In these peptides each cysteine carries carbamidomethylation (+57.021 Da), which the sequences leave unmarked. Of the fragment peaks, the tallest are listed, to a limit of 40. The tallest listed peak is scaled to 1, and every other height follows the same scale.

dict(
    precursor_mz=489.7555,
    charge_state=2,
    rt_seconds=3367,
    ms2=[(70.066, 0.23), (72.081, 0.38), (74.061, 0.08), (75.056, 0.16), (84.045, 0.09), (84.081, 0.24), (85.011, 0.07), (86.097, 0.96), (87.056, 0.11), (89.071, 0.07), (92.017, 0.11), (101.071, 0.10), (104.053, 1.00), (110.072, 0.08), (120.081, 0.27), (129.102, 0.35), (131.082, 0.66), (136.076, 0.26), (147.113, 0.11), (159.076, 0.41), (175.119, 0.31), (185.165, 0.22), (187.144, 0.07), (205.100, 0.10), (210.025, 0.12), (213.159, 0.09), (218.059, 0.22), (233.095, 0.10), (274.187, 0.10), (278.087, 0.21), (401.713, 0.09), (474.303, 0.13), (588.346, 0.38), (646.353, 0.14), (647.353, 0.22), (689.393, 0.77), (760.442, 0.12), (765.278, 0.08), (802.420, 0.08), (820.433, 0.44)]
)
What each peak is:
175.12 → y1 +R
274.19 → y2 +V
474.30 → y4 +SL
588.35 → y5 +N
689.39 → y6 +T
820.43 → y7 +M
159.08 → b2 +SA
802.42 → y7-H2O
401.71 → y7-H2O++
131.08 → a2
185.17 → LV-CO internal
205.10 → MT-CO internal
213.16 → LV internal
233.10 → MT internal
72.08 → immonium V
74.06 → immonium T
86.10 → immonium L/I
87.06 → immonium N
104.05 → immonium M
Hits:
  SAMTNSLVR 99%
PTMs: none | Elemental formula: C39H71N13O14S | Mass error: +0.0 ppm | Matched intensity: 66%

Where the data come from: The sample under study is from Arabidopsis thaliana. Conditions of this sample: material: seedlings, GFP immunoprecipitate. The proteins were cleaved with trypsin. Instrument used: Q Exactive Plus.